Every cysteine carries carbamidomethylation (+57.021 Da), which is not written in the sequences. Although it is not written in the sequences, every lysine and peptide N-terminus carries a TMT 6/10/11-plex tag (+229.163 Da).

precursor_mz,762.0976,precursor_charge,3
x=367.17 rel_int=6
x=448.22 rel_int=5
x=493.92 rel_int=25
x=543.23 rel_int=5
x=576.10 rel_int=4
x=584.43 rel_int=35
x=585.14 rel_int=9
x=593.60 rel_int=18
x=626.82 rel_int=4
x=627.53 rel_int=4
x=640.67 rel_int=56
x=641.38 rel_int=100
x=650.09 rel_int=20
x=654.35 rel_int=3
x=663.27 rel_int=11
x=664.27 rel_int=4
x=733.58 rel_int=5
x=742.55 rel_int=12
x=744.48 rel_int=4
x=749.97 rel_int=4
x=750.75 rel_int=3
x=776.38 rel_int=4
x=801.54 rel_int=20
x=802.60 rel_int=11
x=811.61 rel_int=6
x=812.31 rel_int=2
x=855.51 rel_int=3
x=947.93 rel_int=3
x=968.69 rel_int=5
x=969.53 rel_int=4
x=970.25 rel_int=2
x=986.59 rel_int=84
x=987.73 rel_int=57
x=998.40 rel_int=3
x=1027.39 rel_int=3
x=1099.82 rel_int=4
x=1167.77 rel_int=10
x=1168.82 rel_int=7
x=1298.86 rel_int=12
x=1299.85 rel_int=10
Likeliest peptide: LPTLFPEGTIPILSQGTDR [99%]
Modified residues: only the fixed ones; Calculated mass: 2283.2677 Da; Mass error: +1.4 ppm; Intensity explained: 61%; From protein: poly(ADP-ribose) glycohydrolase (PAPYR_186, A0ABQ8V1K3); Position in protein: 77-95; Protein's organism: Paratrimastix pyriformis; Residues whose order the peaks leave open: L1-L4, P6-T9, P11-I12, S14-Q15, G16-R19
Assignments: 448.22 = y4, 493.92 = y9^2+, 584.43 = b9-H2O^2+, 593.60 = b9^2+, 650.09 = b10^2+, 654.35 = b4, 663.27 = y6, 664.27 = y6 isotope, 733.58 = y14-H2O^2+, 742.55 = y14^2+, 776.38 = y7, 801.54 = b5, 802.60 = b5 isotope, 811.61 = b13^2+, 986.59 = y9, 987.73 = y9 isotope, 1167.77 = b9-H2O, 1168.82 = b9-H2O isotope, 1298.86 = b10, 1299.85 = b10 isotope

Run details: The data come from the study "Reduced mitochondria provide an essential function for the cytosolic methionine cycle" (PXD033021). This one is from Paratrimastix pyriformis. Sample conditions: material: cells; tmt channels: differential centrifugation subcellular fractions (LOPIT). Protein digestion was performed with trypsin. The measurements used Orbitrap Fusion as the mass spectrometer and CID for fragmentation. Fragments were measured at unit resolution, so match them within 0.5 m/z.